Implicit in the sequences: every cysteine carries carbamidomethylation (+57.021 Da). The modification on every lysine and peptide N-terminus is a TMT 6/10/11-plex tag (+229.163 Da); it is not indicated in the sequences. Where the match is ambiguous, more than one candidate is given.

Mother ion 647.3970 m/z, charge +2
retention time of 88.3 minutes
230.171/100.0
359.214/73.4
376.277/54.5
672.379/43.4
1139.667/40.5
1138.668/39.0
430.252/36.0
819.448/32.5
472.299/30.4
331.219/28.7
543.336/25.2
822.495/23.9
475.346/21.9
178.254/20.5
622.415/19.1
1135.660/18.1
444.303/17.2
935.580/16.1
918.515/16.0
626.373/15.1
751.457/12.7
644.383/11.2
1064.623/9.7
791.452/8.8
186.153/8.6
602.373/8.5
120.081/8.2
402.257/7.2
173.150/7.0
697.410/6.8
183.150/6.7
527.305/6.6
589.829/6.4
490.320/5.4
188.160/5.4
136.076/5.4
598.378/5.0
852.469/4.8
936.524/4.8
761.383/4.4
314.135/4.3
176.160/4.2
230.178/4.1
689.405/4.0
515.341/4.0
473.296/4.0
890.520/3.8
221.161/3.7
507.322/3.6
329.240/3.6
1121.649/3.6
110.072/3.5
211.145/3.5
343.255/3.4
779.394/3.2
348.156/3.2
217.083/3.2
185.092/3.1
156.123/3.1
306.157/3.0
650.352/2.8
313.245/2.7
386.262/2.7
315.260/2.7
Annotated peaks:
imm. F	120.08
tag ion	230.17
a1	331.22
int(AEF)	348.16
b1	359.21
y1	376.28
a2	444.30
b2	472.30
y2	475.35
a3	515.34
b3	543.34
y3	622.42
a4	644.38
b4	672.38
y4	751.46
a5	791.45
b5	819.45
y5	822.50
a6	890.52
b6	918.52
y6	935.58
Peptide: EIAEFVK
Assignment confidence: 99%
Chemical formula: C55[13C]8H102N10[15N]2O16; Bonds covered: 6 of 6; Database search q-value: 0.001; Source protein: Glycyl-radical enzyme activating protein family (Dhaf_0367, B8G1R1); Species: Desulfitobacterium hafniense; Precursor neutral mass: 1292.779 Da

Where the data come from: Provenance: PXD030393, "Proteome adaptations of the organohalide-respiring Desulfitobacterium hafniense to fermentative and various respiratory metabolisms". Material from Desulfitobacterium hafniense DCB-2 was analysed. Sample details: strain: DCB-2; material: cells; extract: OFF-Gel peptide fraction; fraction: 02. Digest: trypsin. How were the spectra acquired? On Orbitrap Fusion Lumos, using HCD.